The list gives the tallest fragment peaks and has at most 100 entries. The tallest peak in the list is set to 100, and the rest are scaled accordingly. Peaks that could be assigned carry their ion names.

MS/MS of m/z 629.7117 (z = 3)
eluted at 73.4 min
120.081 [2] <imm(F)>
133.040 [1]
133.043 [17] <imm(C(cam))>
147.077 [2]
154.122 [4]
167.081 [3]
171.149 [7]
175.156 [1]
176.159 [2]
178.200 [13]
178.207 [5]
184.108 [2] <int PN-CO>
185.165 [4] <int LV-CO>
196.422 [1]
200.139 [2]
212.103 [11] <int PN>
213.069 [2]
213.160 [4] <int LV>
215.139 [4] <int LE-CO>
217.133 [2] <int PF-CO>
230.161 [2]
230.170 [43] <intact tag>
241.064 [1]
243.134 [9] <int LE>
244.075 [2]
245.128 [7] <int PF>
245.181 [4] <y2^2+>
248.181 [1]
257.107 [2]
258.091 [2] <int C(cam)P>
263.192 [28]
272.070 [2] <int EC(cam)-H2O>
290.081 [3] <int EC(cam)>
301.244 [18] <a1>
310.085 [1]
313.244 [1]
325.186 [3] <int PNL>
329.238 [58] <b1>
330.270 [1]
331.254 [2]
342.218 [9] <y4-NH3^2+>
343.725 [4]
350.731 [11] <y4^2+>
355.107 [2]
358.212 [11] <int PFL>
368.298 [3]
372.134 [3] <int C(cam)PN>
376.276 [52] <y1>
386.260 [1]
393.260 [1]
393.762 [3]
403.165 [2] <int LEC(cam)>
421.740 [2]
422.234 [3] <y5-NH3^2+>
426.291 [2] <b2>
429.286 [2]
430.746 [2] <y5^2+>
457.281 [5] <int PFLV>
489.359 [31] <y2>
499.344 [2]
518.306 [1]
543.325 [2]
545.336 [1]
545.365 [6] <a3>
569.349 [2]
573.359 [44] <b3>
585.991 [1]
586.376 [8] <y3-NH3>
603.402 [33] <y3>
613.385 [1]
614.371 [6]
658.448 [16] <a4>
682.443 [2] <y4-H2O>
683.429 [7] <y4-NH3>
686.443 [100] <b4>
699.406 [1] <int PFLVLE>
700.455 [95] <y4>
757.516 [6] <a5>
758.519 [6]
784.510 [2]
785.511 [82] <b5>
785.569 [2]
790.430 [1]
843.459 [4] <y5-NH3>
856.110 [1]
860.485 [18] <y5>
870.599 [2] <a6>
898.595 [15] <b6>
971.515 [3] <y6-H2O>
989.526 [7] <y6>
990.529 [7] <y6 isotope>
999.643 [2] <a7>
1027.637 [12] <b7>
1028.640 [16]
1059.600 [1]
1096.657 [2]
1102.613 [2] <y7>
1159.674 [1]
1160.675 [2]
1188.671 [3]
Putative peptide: (tmt)-VPFLVLEC(cam)PNLK(tmt) (high)
Mods: a TMT 6/10/11-plex tag on the N-terminus, carbamidomethylation on C8 and a TMT 6/10/11-plex tag on K12
Formula: C83[13C]8H149N17[15N]2O21S
Monoisotopic mass: 1886.1105 Da
Error: +1.5 ppm
Protein match: Oligosaccharyltransferase complex subunit OSTC (Ostc, Q78XF5)
Position in protein: 7-18
Organism: Mus musculus
Measured neutral mass: 1886.113 Da

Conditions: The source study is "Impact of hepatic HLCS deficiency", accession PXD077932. The sample was sourced from Mus musculus. Sample conditions: run type: fraction series; material: liver; genotype: Hlcs floxed; time: 24 h fasted; tmt mix: eGFP-injected control and iCre-injected Hlcs liver knockout; fraction: 24. Digestion was done with trypsin. Spectra from Orbitrap Fusion Lumos, fragmentation method HCD.